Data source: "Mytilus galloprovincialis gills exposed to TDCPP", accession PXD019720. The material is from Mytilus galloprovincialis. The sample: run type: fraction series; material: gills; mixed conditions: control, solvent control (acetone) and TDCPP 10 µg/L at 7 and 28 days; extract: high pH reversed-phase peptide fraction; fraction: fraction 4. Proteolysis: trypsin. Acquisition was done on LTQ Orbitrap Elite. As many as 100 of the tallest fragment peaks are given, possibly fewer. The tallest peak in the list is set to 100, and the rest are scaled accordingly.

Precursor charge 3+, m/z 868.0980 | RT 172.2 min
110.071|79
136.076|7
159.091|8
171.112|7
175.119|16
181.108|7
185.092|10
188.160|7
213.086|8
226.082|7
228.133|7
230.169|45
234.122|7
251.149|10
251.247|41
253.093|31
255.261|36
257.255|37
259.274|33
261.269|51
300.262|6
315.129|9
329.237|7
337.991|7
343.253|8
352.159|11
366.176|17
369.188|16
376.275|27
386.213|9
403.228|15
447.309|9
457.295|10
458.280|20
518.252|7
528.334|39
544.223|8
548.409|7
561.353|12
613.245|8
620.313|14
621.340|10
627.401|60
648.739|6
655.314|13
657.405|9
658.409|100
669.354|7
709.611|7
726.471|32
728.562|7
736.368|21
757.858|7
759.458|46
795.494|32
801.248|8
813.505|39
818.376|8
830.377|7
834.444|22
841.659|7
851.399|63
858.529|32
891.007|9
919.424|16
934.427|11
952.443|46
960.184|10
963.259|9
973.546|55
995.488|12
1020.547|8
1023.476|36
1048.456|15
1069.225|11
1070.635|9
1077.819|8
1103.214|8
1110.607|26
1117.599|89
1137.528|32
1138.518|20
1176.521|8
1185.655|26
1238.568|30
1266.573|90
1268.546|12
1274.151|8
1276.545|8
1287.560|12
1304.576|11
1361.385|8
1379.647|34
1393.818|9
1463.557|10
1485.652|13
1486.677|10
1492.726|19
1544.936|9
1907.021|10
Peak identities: 175.119 = y1 +R | 386.213 = y3 +PN | 620.313 = y5 +SF | 834.444 = y7 +TI | 1020.547 = y9 +SV | 1117.599 = y10 +P | 171.112 = b2 +LG | 228.133 = b3 +G | 369.188 = y3-NH3 | 159.091 = Imm-W
What it could be:
1. LGGEAWSPTETDLQPSVTISFPNR [0.90]
Mods: none
Elemental formula: C115H176N30O39
Calculated monoisotopic mass: 2601.2711 Da
Error: +0.4 ppm
Bonds covered: 8 of 23
Source protein: SCO-spondin (MGAL_10B040589, A0A8B6DPQ0)
Organism: Mytilus galloprovincialis
Precursor neutral mass: 2601.272 Da